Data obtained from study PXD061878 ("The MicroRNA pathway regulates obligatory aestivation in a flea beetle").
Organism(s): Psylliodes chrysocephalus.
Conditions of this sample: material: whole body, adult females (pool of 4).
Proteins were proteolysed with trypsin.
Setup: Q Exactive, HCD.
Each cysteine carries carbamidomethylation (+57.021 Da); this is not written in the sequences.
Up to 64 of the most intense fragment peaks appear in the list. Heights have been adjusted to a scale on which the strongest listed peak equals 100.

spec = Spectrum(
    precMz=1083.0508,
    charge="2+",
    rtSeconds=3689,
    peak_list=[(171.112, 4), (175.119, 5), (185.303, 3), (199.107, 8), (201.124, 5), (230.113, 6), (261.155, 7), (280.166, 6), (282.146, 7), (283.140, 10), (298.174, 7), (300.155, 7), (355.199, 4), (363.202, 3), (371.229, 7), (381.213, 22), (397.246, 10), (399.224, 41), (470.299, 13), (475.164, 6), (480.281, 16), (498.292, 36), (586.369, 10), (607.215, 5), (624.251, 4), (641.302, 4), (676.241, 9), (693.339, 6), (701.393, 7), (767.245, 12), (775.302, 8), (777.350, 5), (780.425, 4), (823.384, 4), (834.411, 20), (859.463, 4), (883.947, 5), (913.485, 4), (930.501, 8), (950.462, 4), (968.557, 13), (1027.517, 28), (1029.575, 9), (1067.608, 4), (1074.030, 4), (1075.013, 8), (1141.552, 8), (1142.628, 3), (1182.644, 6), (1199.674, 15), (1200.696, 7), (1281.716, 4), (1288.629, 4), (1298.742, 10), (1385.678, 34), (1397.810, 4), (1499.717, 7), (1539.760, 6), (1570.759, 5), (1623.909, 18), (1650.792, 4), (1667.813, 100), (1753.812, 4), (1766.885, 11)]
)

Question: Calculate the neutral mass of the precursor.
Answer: A neutral mass of 2164.087 Da follows from (m/z − 1.00728) × 2.

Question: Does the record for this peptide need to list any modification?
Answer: No.

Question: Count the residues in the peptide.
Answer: It has 20 residues.

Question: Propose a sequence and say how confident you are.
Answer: {"TPTVVPANPFNPNDDAQVLR": "firm, 99%"}

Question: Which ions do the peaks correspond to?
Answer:
m/z 171.112: a2
m/z 175.119: y1
m/z 199.107: b2
m/z 201.124: int TV
m/z 280.166: int PTV-H2O
m/z 282.146: b3-H2O
m/z 283.140: int PAN
m/z 298.174: int PTV
m/z 300.155: b3
m/z 371.229: a4
m/z 381.213: b4-H2O
m/z 397.246: int PTVV
m/z 399.224: b4
m/z 470.299: a5
m/z 480.281: b5-H2O
m/z 498.292: b5
m/z 586.369: y5
m/z 641.302: int PANPFN
m/z 693.339: y12++
m/z 701.393: y6
m/z 780.425: b8
m/z 834.411: y15++
m/z 859.463: b9-H2O
m/z 883.947: y16++
m/z 1027.517: y9
m/z 1141.552: y10
m/z 1288.629: y11
m/z 1385.678: y12
m/z 1499.717: y13
m/z 1570.759: y14
m/z 1667.813: y15
m/z 1766.885: y16

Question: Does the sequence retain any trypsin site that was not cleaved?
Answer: Count: 0.